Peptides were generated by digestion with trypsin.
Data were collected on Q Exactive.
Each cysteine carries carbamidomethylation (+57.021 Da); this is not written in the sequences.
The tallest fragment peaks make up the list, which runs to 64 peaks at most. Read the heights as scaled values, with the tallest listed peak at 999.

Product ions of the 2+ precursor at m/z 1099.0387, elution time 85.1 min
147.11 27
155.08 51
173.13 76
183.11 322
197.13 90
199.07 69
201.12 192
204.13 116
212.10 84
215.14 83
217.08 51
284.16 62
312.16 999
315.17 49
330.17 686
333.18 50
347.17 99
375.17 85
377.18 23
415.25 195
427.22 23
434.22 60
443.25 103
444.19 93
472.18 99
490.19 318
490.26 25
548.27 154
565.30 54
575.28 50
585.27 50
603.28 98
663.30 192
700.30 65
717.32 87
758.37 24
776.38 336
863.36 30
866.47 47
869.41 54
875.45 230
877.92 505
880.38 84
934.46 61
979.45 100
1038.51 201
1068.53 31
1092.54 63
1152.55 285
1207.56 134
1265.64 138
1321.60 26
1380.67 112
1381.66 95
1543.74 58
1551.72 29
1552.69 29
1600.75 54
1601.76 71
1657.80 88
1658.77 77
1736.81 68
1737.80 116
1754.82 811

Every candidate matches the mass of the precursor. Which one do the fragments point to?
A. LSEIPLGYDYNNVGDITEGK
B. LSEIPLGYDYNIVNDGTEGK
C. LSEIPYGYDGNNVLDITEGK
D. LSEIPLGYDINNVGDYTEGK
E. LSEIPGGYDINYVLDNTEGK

Candidate E. How many b and y ions does each candidate match? 11 for A, 11 for B, 11 for C, 11 for D and 20 for E.

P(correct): 99%
Matched peaks:
mz,ion
147.11,y1
155.08,PG internal
173.13,a2
183.11,b2-H2O
199.07,SE-H2O internal
201.12,b2
204.13,y2
212.10,PGG internal
217.08,SE internal
312.16,b3-H2O
315.17,y3-H2O
330.17,b3
333.18,y3
375.17,PGGY internal
377.18,NYV internal
415.25,a4
427.22,SEIP internal
434.22,y4
443.25,b4
490.19,PGGYD internal
548.27,y5
603.28,PGGYDI internal
663.30,y6
758.37,y7-H2O
776.38,y7
869.41,y16-NH3++
875.45,y8
877.92,y16++
934.46,y17++
1038.51,y9
1152.55,y10
1265.64,y11
1380.67,y12
1543.74,y13
1600.75,y14
1601.76,y14 iso1
1736.81,y16-H2O
1737.80,y16-NH3
1754.82,y16